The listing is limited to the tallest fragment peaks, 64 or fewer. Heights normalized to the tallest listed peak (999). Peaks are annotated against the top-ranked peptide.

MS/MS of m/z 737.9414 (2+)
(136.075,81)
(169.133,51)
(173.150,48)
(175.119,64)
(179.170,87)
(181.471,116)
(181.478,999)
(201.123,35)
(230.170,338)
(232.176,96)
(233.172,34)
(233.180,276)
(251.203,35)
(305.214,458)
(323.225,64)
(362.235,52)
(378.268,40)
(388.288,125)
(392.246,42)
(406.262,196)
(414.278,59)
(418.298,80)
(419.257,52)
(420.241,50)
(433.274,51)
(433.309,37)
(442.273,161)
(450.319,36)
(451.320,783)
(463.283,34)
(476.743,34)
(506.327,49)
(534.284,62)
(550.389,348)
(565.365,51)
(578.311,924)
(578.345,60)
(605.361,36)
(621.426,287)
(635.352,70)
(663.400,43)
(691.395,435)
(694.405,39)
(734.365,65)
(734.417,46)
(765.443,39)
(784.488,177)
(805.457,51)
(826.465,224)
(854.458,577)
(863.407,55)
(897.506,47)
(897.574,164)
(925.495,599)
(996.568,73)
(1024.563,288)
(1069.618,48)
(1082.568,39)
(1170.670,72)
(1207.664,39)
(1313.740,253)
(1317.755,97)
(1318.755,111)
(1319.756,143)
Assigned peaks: y1 +K[+304.2071] 451.32; y2 +V 550.39; y3 +A 621.43; y4 +Y 784.49; y5 +L 897.57; y7 +GD 1069.62; b1 +[+304.2071]-T 406.26; b2 +G 463.28; b3 +D 578.31; b4 +L 691.40; b5 +Y 854.46; b6 +A 925.50; b7 +V 1024.56; y1-H2O 433.31; a1 378.27; a4 663.40; a5 826.47; a6 897.51; a7 996.57; imm. Y 136.08; cleaved tag 305.21
Possible peptides:
* [+304.2071]-TGDLYAVK[+304.2071] (confidence 99%)
Modifications: a TMTpro tag on the N-terminus and a TMTpro tag on K8; Chemical formula: C55[13C]14H113N11[15N]4O19; Theoretical neutral mass: 1473.8688 Da; Mass error: -0.4 ppm; Neutral mass: 1473.868 Da; Stretches of unproven order: none

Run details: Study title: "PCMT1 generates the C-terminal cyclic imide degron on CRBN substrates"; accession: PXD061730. Species in the dataset: Homo sapiens and Mus musculus. The sample: run type: fraction series; material: hippocampus; tmt channels: wild type and Crbn knockout mice (4 each); fraction: 10. The proteins had been digested by trypsin. MS/MS on Orbitrap Eclipse, fragmentation by HCD.